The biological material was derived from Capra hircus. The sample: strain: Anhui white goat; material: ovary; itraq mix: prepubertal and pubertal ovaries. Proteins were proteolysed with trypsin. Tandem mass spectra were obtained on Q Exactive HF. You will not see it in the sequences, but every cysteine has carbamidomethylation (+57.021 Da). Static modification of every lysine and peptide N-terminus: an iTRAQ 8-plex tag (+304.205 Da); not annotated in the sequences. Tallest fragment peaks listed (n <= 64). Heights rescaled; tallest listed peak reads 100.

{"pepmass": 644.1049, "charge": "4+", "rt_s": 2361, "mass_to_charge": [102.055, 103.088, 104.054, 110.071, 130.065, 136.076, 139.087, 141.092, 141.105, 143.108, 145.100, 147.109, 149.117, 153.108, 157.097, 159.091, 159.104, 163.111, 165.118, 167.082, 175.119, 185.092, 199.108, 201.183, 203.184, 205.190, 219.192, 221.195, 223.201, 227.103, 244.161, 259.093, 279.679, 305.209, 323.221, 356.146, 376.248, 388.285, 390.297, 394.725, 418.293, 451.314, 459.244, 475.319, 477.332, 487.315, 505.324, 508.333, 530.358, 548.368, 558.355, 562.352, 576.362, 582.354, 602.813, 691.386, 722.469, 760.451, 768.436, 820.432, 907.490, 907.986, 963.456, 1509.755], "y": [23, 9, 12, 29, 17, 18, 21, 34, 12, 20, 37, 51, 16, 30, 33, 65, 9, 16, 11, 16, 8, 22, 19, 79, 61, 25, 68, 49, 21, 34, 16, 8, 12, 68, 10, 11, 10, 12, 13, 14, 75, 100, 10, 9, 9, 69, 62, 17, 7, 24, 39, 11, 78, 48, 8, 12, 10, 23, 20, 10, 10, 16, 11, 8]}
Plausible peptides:
1. ISAPSPEEKEEWMK (prob. 99%)
Mods: only the fixed ones
Molecular formula: C94[13C]21H185N26[15N]3O34S
Precursor mass error: -2.7 ppm
Explained intensity: 44%
Backbone bonds with an ion: 7 of 13
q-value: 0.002
Observed mass: 2572.390 Da
Residues the ladder does not order: P4-S5, P6-E11
Fragment assignments: y1 = 451.314, b3 = 576.362, b1 = 418.293, b2-18 = 487.315, tag ion = 305.209, imm(W) = 159.091, b2 = 505.324, y2 = 582.354, b3-18 = 558.355, a3 = 548.368, b5 = 760.451, imm(E) = 102.055, y3 = 768.436, a1 = 390.297, imm(M) = 104.054, int. EEK = 691.386, int. PEE = 356.146, int. EEKE = 820.432, a2 = 477.332